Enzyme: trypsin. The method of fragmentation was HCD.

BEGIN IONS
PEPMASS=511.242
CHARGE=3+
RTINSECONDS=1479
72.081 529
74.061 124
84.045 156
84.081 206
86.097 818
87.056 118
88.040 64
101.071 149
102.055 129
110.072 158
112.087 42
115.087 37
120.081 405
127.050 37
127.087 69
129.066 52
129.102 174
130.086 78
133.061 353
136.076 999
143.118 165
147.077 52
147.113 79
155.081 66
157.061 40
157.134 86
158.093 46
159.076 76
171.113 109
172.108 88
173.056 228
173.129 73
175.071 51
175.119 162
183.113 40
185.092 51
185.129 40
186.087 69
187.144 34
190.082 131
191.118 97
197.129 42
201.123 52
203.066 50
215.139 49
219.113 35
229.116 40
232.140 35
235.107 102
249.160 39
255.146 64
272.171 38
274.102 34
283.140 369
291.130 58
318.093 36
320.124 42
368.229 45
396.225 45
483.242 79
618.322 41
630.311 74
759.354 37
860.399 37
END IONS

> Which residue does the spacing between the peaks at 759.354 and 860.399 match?
The step is 101.045; threonine (T) has residue mass 101.048 and matches it.

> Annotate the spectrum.
175.119 [y1], 232.140 [y2], 483.242 [y5], 630.311 [y6], 759.354 [y7], 860.399 [y8], 171.113 [b2], 158.093 [y1-17], 143.118 [a2], 274.102 [internal SDA], 318.093 [internal DSD], 72.081 [imm V], 74.061 [imm T], 84.045 [imm E-18], 86.097 [imm L/I], 88.040 [imm D], 102.055 [imm E], 110.072 [imm H], 112.087 [imm R-17], 120.081 [imm F]

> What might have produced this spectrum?
VALDSDATEFGGHGR [firm]